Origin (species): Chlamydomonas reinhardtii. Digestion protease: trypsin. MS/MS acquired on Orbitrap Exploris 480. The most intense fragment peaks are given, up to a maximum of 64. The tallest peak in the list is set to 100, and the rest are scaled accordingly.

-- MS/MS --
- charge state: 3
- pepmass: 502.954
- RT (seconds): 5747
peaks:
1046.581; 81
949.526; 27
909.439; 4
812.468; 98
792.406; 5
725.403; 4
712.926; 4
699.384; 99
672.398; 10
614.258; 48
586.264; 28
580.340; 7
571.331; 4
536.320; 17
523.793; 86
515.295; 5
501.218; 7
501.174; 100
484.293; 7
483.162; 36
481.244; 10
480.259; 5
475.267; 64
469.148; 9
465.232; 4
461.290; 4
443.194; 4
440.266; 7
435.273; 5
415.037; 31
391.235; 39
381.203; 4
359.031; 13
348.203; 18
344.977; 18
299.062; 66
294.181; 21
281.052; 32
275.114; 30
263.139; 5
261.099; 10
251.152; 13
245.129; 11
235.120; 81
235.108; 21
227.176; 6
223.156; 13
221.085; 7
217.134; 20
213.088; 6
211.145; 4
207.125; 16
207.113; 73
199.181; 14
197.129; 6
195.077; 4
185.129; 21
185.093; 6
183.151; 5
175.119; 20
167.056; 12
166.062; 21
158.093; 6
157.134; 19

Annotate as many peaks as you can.
m/z 157.134: internal AL-CO
m/z 158.093: y(1)-NH3
m/z 175.119: y(1)
m/z 183.151: internal LP-CO
m/z 185.129: internal AL
m/z 199.181: internal LL-CO
m/z 207.113: a(2)
m/z 207.125: internal PH-CO
m/z 211.145: internal LP
m/z 223.156: internal HI-CO
m/z 227.176: internal LL
m/z 235.108: b(2)
m/z 235.120: internal PH
m/z 251.152: internal HI
m/z 348.203: internal LPH
m/z 435.273: y(3)
m/z 461.290: internal LLPH
m/z 475.267: y(7)(2+)
m/z 523.793: y(8)(2+)
m/z 536.320: y(4)
m/z 571.331: y(9)-H2O(2+)
m/z 580.340: y(9)(2+)
m/z 672.398: y(11)(2+)
m/z 699.384: y(5)
m/z 725.403: internal PHIYTL
m/z 812.468: y(6)
m/z 949.526: y(7)
m/z 1046.581: y(8)

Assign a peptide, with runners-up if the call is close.
YALLPHIYTLFR
Posterior probability: 99%